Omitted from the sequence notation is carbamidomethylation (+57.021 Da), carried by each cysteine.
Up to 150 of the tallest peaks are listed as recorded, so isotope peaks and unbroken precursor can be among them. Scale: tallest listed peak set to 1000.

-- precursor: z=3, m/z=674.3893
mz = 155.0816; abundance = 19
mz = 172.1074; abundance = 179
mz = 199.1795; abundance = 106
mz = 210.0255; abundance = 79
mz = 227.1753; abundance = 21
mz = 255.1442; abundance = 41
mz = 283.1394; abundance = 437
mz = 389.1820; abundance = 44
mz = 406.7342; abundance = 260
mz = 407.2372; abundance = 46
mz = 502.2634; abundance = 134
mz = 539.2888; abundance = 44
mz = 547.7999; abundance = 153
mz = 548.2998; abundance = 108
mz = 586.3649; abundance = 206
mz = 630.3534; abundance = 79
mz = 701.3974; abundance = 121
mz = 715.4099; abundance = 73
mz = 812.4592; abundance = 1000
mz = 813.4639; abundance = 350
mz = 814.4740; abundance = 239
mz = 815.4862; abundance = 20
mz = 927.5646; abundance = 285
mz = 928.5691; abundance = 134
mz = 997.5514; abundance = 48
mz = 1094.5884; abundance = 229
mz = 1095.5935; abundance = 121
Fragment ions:
| m/z | ion |
|---|---|
| 155.0816 | internal-PG |
| 199.1795 | a2 |
| 227.1753 | b2 |
| 283.1394 | internal-PGQ |
| 389.1820 | internal-PGYA |
| 406.7342 | y8^2 |
| 407.2372 | y8^2 iso1 |
| 502.2634 | internal-PGYAL |
| 539.2888 | y11-17^2 |
| 547.7999 | y11^2 |
| 548.2998 | y11^2 iso1 |
| 586.3649 | y6 |
| 715.4099 | y7 |
| 812.4592 | y8 |
| 813.4639 | y8 iso1 |
| 814.4740 | y8 iso2 |
| 927.5646 | b9 |
| 928.5691 | b9 iso1 |
| 997.5514 | y10 |
| 1094.5884 | y11 |
| 1095.5935 | y11 iso1 |
Call: LIAKPGYALPGQPEGALIGR (prob. 90%)
Mass error: -0.4 ppm; Explained intensity: 89%; Bonds covered: 6 of 19; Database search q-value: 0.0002; Protein's organism: Pseudomonas putida; Order not shown by the fragments: A3-L9, G11-Q12, G15-R20

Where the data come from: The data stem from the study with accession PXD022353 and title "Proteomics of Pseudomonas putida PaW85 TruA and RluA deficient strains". The sample derives from Pseudomonas putida KT2440. Sample conditions: strain: PaW85 (KT2440 isogenic); material: whole cells; genotype: truA deletion; medium: M9 glucose + casamino acids; time: mid-log phase. Digested with trypsin. The mass spectrometer used for acquisition was LTQ Orbitrap XL.